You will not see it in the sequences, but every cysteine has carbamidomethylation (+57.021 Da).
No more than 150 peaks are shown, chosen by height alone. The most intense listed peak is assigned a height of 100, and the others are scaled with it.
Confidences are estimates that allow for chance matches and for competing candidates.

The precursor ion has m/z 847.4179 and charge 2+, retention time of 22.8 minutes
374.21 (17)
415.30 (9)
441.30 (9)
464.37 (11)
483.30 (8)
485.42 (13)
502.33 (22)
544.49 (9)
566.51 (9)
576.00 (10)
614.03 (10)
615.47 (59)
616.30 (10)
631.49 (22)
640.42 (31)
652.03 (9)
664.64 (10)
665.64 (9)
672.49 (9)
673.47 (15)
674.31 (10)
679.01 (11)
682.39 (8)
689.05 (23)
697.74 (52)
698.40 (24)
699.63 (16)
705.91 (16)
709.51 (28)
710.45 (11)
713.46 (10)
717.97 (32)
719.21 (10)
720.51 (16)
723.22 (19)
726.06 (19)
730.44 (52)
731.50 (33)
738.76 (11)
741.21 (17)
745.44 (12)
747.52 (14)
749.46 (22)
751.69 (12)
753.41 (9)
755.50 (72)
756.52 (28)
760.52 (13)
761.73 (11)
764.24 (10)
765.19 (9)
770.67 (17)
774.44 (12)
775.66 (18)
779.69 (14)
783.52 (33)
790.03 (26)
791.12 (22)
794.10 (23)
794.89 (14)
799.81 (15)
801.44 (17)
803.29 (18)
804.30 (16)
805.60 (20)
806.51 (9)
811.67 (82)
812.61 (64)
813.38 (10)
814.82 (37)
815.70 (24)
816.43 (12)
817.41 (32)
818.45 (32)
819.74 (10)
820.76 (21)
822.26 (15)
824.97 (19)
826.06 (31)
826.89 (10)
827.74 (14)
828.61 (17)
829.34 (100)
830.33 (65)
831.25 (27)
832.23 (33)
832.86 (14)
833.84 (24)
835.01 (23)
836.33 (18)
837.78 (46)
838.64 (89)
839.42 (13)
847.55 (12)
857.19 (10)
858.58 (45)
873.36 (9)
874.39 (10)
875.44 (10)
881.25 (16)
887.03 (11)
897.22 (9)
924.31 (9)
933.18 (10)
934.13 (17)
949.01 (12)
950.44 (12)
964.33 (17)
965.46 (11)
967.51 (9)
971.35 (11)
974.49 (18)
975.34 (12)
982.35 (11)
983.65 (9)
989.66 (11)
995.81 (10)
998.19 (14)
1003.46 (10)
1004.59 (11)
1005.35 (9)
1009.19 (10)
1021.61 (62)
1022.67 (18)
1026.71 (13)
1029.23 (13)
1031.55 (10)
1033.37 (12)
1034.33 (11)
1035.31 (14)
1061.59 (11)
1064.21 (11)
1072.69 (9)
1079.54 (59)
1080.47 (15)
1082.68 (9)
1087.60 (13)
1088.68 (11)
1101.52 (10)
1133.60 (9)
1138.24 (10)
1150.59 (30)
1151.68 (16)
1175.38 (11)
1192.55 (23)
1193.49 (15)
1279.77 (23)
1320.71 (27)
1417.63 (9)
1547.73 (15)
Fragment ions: 374.21 -> y3; 502.33 -> y4; 615.47 -> y5; 730.44 -> y6; 858.58 -> y7; 1021.61 -> y8; 1150.59 -> y9; 1279.77 -> y10; 640.42 -> y10^2+; 697.74 -> y11^2+; 755.50 -> y12^2+; 415.30 -> b4; 673.47 -> b6; 836.33 -> b7; 1079.54 -> b9; 1192.55 -> b10; 1320.71 -> b11; 717.97 -> b12^2+; 1547.73 -> b13; 713.46 -> y6-NH3; 1004.59 -> y8-NH3; 1133.60 -> y9-NH3; 1417.63 -> b12-NH3; 838.64 -> precursor-H2O^2+; 616.30 -> y5 iso1; 1022.67 -> y8 iso1; 1080.47 -> b9 iso1; 1151.68 -> y9 iso1; 1193.49 -> b10 iso1
Sequence: LADDEEYKDIQNLK (0.99)
Mods: none; Chemical formula: C73H116N18O28; Error: +0.4 ppm; Explained intensity: 29%; Backbone bonds with an ion: 12 of 13; Source protein: Spectrin alpha, erythrocytic 1 (SPTA1, F6ZK25); Position in protein: 595-608; Organism: Equus caballus

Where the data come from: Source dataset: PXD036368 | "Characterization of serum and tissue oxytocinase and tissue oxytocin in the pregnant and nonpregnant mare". In terms of species, the sample is from Equus caballus. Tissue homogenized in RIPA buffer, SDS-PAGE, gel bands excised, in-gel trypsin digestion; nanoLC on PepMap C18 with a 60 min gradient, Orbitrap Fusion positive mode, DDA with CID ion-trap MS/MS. Protease used: trypsin. Instrument for these spectra: Orbitrap Fusion. Fragment tolerance: 0.5 m/z.